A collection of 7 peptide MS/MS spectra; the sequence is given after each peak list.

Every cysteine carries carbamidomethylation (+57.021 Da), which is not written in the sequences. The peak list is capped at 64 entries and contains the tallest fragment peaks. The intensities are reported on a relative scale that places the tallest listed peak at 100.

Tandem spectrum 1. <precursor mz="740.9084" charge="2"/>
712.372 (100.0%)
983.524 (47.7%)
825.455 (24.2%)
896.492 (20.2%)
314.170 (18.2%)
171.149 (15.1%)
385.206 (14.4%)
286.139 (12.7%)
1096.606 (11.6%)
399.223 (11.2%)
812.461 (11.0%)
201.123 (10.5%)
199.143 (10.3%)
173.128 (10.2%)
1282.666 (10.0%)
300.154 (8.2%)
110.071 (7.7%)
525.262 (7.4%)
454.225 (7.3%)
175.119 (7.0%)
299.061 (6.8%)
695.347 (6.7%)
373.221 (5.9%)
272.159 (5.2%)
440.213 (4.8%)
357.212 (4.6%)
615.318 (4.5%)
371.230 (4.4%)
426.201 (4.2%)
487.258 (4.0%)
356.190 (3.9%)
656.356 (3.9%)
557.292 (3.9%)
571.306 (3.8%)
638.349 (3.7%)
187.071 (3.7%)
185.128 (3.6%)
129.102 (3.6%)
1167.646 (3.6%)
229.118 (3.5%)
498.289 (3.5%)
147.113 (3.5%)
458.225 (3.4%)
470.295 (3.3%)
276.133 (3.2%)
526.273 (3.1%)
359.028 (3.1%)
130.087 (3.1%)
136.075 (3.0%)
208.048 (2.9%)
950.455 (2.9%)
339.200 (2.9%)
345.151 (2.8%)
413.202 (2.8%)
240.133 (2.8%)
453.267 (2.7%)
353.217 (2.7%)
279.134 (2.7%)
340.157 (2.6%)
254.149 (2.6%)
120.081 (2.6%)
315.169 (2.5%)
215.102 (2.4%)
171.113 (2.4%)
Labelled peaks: 175.119 = y1 +R | 373.221 = y3 +PT | 487.258 = y4 +N | 615.318 = y6 +GA | 712.372 = y7 +P | 825.455 = y8 +L | 896.492 = y9 +A | 983.524 = y10 +S | 1096.606 = y11 +L | 1167.646 = y12 +A | 1282.666 = y13 +D | 199.143 = b2 +VV | 314.170 = b3 +D | 385.206 = b4 +A | 498.289 = b5 +L | 656.356 = b7 +SA | 356.190 = y3-NH3 | 695.347 = y7-NH3 | 638.349 = b7-H2O | 171.149 = a2 | 357.212 = a4 | 470.295 = a5 | 173.128 = LS-CO internal | 185.128 = AL internal | 187.071 = DA internal | 201.123 = LS internal | 215.102 = VD internal | 254.149 = ALS-H2O internal | 272.159 = ALS internal | 286.139 = VDA internal | 300.154 = DAL internal | 339.200 = ALPG internal | 399.223 = VDAL internal
Possible peptides:
* VVDALSALPGANPTR - 0.99
Formula: C64H109N19O21
Cleavages seen: 11 of 14

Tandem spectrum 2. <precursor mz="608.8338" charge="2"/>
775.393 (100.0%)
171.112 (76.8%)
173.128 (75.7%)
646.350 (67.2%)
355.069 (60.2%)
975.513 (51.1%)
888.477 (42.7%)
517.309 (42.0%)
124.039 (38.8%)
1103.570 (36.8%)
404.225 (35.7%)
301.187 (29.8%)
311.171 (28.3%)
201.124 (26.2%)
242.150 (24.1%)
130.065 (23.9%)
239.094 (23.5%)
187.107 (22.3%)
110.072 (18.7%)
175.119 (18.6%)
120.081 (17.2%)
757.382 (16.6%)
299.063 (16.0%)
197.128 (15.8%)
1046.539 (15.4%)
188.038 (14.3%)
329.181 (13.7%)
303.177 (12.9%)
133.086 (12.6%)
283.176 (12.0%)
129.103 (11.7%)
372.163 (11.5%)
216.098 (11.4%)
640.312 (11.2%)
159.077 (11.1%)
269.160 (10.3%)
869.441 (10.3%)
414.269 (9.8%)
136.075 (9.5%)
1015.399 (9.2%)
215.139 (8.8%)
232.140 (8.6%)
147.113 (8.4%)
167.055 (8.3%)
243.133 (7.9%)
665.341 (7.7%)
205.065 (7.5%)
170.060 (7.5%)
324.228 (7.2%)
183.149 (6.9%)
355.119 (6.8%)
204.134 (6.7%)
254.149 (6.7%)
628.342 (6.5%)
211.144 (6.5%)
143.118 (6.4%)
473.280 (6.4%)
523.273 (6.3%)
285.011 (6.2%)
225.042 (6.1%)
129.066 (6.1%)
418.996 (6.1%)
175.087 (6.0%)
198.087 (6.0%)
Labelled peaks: 175.119 = y1 +R | 232.140 = y2 +G | 303.177 = y3 +A | 404.225 = y4 +T | 517.309 = y5 +L | 646.350 = y6 +E | 775.393 = y7 +E | 888.477 = y8 +L | 975.513 = y9 +S | 1046.539 = y10 +A | 1103.570 = y11 +G | 171.112 = b2 +LG | 242.150 = b3 +A | 329.181 = b4 +S | 628.342 = y6-H2O | 757.382 = y7-H2O | 311.171 = b4-H2O | 143.118 = a2 | 301.187 = a4 | 129.066 = GA internal | 159.077 = AS internal | 173.128 = SL-CO internal | 197.128 = LT-H2O internal | 198.087 = GAS-H2O internal | 201.124 = SL internal | 215.139 = LT internal | 216.098 = GAS internal | 243.133 = LE internal
Possible peptides:
* LGASLEELTAGR - 0.99
Formula: C51H89N15O19
Cleavages seen: 11 of 11

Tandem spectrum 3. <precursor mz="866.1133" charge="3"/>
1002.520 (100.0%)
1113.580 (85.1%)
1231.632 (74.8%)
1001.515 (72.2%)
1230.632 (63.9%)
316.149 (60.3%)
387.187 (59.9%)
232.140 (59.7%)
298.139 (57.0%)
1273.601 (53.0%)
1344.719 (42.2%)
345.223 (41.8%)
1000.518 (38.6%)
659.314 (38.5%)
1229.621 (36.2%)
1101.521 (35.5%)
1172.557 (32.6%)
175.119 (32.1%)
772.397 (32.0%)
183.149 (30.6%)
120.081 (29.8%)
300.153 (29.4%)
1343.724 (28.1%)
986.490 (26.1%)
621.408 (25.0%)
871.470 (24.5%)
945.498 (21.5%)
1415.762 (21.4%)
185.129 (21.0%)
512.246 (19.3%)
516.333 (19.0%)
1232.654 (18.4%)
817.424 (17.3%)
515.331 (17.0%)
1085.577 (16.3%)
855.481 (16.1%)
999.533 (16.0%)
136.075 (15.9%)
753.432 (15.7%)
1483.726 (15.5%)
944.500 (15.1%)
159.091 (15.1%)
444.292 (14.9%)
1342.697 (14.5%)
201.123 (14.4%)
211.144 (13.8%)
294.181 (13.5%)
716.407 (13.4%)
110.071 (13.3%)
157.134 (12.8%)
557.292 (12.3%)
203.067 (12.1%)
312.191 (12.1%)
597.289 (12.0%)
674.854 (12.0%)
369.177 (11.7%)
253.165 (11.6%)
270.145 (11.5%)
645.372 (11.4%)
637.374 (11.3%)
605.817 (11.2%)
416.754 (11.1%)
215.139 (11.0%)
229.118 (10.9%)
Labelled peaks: 175.119 = y1 +R | 512.246 = y4 +SYS | 659.314 = y5 +F | 772.397 = y6 +I | 871.470 = y7 +V | 986.490 = y8 +D | 1101.521 = y9 +D | 1172.557 = y10 +A | 1273.601 = y11 +T | 1483.726 = y13 +PL | 637.374 = b6 | 855.481 = b8 +FA | 999.533 = b10 +SG | 1113.580 = b11 +N | 557.292 = b11(2+) | 605.817 = b12(2+) +P | 253.165 = b2-NH3 | 1085.577 = a11 | 294.181 = PLT-H2O internal | 312.191 = PLT internal | 120.081 = immonium F | 136.075 = immonium Y
Possible peptides:
* LRPQAAFASGNPLTADDVIFSYSR - 0.99
Formula: C116H178N32O36
Cleavages seen: 14 of 23

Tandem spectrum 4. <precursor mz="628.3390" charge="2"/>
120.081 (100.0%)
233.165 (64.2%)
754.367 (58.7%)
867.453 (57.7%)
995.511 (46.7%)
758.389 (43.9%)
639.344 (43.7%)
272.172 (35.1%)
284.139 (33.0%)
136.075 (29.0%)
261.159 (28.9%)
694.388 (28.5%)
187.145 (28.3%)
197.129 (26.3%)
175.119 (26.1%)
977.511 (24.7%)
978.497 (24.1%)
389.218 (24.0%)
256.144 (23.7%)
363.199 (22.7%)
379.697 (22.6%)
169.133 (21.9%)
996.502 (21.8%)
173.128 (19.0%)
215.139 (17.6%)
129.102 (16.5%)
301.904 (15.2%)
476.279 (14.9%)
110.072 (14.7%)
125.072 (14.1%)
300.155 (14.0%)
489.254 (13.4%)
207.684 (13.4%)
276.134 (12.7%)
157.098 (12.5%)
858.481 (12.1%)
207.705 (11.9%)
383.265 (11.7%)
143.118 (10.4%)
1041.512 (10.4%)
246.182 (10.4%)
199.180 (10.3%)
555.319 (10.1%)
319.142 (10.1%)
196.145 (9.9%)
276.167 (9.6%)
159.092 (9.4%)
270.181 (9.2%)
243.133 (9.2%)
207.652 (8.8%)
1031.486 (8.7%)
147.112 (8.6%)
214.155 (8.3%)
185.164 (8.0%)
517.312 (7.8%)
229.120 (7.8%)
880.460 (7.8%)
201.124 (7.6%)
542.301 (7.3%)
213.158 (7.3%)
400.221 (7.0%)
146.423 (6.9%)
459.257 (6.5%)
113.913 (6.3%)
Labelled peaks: 175.119 = y1 +R | 276.167 = y2 +T | 363.199 = y3 +S | 476.279 = y4 +L | 639.344 = y5 +Y | 754.367 = y6 +D | 867.453 = y7 +I | 995.511 = y8 +Q | 261.159 = b2 +LF | 389.218 = b3 +Q | 459.257 = y4-NH3 | 977.511 = y8-H2O | 978.497 = y8-NH3 | 489.254 = y8-H2O(2+) | 233.165 = a2 | 173.128 = LS-CO internal | 201.124 = LS internal | 229.120 = ID internal | 276.134 = FQ internal | 120.081 = immonium F | 136.075 = immonium Y
Possible peptides:
* LFQIDYLSTR - 0.99
Formula: C58H90N14O17
Cleavages seen: 8 of 9

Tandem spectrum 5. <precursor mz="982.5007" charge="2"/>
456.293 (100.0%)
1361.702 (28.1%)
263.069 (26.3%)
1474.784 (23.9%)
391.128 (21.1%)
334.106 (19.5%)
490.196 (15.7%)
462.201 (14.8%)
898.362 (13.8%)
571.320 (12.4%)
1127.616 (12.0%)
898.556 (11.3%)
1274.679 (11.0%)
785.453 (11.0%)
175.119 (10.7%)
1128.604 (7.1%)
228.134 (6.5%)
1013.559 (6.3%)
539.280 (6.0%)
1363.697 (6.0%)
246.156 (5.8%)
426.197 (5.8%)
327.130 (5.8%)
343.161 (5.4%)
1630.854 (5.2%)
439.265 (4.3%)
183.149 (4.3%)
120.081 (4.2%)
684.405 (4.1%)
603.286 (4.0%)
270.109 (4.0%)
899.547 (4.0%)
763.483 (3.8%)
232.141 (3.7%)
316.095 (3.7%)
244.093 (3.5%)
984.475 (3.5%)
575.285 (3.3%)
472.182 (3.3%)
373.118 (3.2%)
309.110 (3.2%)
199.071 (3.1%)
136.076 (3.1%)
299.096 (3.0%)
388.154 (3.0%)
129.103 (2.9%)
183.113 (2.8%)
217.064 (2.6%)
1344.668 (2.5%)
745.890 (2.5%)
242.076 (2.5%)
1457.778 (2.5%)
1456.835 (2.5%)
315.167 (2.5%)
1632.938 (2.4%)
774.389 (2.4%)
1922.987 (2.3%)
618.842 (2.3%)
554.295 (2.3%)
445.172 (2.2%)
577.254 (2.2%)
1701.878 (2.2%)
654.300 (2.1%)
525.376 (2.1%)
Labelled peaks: 175.119 = y1 +R | 246.156 = y2 +A | 456.293 = y4 +PI | 571.320 = y5 +D | 684.405 = y6 +I | 785.453 = y7 +T | 1013.559 = y9 +DL | 1127.616 = y10 +N | 1274.679 = y11 +F | 1361.702 = y12 +S | 1474.784 = y13 +L | 263.069 = b2 +M(ox)D | 334.106 = b3 +A | 391.128 = b4 +G | 490.196 = b5 +V | 603.286 = b6 +L | 439.265 = y4-NH3 | 554.295 = y5-NH3 | 1344.668 = y12-NH3 | 1457.778 = y13-NH3 | 199.071 = b2-CH4SO | 270.109 = b3-CH4SO | 316.095 = b3-H2O | 327.130 = b4-CH4SO | 373.118 = b4-H2O | 426.197 = b5-CH4SO | 472.182 = b5-H2O | 539.280 = b6-CH4SO | 462.201 = a5 | 575.285 = a6 | 228.134 = AGV internal | 244.093 = DAG internal | 343.161 = NDL internal | 120.081 = immonium F
Possible peptides:
* M(ox)DAGVLSFNDLTIDPIAR - 0.90
Formula: C85H138N22O29S
Cleavages seen: 14 of 17

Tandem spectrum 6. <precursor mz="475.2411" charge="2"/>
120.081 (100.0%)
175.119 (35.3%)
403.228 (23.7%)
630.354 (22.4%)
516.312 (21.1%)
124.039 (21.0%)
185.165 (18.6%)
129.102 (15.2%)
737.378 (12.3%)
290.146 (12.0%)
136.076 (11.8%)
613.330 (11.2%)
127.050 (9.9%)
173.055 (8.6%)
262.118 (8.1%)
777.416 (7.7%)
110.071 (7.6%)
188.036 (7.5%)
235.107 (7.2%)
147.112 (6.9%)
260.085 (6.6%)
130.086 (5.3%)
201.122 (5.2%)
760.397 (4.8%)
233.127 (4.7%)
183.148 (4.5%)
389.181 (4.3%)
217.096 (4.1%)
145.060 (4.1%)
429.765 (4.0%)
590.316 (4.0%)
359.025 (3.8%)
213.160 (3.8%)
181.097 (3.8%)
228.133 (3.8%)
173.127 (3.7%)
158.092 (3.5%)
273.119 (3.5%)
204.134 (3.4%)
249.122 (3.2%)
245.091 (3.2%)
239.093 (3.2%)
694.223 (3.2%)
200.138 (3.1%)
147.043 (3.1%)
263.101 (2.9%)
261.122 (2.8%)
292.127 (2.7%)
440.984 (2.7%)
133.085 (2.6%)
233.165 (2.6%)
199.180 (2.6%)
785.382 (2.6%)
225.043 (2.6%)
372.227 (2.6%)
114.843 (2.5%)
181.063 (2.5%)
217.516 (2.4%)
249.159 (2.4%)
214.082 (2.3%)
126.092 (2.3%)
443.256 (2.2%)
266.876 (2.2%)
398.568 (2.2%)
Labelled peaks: 175.119 = y1 +R | 290.146 = y2 +D | 403.228 = y3 +L | 516.312 = y4 +L | 630.354 = y5 +N | 777.416 = y6 +F | 173.055 = b2 +GD | 158.092 = y1-NH3 | 273.119 = y2-NH3 | 613.330 = y5-NH3 | 760.397 = y6-NH3 | 145.060 = a2 | 292.127 = a3 | 200.138 = NL-CO internal | 228.133 = NL internal | 235.107 = DF-CO internal | 262.118 = FN internal | 263.101 = DF internal | 120.081 = immonium F
Possible peptides:
* GDFNLLDR - 0.99
Formula: C41H64N12O14
Cleavages seen: 6 of 7

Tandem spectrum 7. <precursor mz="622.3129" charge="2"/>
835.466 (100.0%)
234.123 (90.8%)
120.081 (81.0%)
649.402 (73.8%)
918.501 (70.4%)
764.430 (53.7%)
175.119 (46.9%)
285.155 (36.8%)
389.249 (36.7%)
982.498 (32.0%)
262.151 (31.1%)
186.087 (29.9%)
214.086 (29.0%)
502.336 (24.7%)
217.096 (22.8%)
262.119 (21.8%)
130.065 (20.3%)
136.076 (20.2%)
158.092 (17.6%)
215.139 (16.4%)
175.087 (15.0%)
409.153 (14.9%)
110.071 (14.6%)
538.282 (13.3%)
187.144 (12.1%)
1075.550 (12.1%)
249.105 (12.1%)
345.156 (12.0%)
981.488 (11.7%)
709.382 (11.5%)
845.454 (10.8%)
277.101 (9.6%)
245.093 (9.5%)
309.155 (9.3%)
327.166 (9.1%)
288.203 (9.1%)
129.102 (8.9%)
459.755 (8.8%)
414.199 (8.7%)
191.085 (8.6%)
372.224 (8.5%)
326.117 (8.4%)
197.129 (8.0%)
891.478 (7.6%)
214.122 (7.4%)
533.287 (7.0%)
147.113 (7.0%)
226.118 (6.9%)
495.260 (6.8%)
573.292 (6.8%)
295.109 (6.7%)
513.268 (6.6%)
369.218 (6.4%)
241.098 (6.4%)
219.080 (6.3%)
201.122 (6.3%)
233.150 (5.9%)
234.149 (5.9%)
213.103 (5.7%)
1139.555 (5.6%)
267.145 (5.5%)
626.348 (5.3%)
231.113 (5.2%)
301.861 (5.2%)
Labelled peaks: 175.119 = y1 +R | 288.203 = y2 +I | 389.249 = y3 +T | 502.336 = y4 +I | 649.402 = y5 +F | 764.430 = y6 +D | 835.466 = y7 +A | 982.498 = y8 +M(ox) | 262.119 = b2 +NF | 409.153 = b3 +M(ox) | 158.092 = y1-NH3 | 372.224 = y3-NH3 | 918.501 = y8-CH4SO | 245.093 = b2-NH3 | 345.156 = b3-CH4SO | 234.123 = a2 | 187.144 = IT-CO internal | 191.085 = M(ox)A-CO internal | 197.129 = IT-H2O internal | 215.139 = IT internal | 219.080 = M(ox)A internal | 295.109 = FM(ox) internal | 120.081 = immonium F
Possible peptides:
* NFM(ox)ADFITIR - 0.99
Formula: C56H86N14O16S
Cleavages seen: 8 of 9

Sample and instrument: The proteins were cleaved with trypsin. How were the spectra acquired? On Q Exactive, using HCD.